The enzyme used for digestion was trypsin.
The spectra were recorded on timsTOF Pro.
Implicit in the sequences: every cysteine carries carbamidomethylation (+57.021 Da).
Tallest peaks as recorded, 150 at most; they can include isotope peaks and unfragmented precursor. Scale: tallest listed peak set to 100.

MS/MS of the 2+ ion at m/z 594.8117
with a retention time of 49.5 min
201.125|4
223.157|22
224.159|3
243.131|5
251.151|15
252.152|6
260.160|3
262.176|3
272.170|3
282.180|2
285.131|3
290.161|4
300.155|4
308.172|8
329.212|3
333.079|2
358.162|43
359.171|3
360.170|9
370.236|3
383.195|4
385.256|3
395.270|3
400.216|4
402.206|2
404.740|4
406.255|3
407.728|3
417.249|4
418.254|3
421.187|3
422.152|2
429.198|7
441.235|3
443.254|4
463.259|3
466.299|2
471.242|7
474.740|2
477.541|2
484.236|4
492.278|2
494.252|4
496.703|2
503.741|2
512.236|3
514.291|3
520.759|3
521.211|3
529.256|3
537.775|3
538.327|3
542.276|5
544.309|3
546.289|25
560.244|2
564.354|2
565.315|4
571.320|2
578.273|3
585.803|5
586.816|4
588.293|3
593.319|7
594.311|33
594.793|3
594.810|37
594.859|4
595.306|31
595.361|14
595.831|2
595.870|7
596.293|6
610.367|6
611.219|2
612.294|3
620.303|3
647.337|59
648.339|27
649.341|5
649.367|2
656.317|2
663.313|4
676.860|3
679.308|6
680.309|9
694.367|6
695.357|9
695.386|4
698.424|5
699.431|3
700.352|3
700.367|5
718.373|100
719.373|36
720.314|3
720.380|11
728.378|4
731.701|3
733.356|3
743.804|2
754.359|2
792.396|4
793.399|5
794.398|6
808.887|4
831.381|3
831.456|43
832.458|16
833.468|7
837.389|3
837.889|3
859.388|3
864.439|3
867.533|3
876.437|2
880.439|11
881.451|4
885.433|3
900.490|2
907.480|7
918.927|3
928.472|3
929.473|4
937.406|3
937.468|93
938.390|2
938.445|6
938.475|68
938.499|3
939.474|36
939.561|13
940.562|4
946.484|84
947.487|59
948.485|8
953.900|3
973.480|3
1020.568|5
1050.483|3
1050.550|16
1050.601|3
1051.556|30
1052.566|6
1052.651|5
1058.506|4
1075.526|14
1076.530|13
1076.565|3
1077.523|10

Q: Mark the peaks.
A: 417.249 y3 +LER, 546.289 y4 +E, 647.337 y5 +T, 718.373 y6 +A, 831.456 y7 +L, 946.484 y8 +D, 1075.526 y9 +E, 243.131 b2 +LE, 358.162 b3 +D, 471.242 b4 +L, 542.276 b5 +A, 400.216 y3-17, 529.256 y4-17, 700.367 y6-18, 928.472 y8-18, 1058.506 y9-17, 754.359 b7-18, 514.291 a5, 585.803 prec-18^2, 594.810 prec^2, 300.155 internal DLA, 429.198 internal EDLA, 595.306 prec^2 13C, 648.339 y5 13C, 649.341 y5 13C2, 719.373 y6 13C, 720.380 y6 13C2, 832.458 y7 13C, 833.468 y7 13C2, 947.487 y8 13C, 948.485 y8 13C2, 1076.530 y9 13C

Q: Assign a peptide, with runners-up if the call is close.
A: LEDLATELER
Estimated confidence: 0.99
Likely interfering peptide: HIGWVWYAR, 2+, precursor 594.31. Ions: 251.151 b2, 308.172 b3, 494.252 b4, 593.319 b5, 694.367 y5, 937.468 y7, 1050.550 y8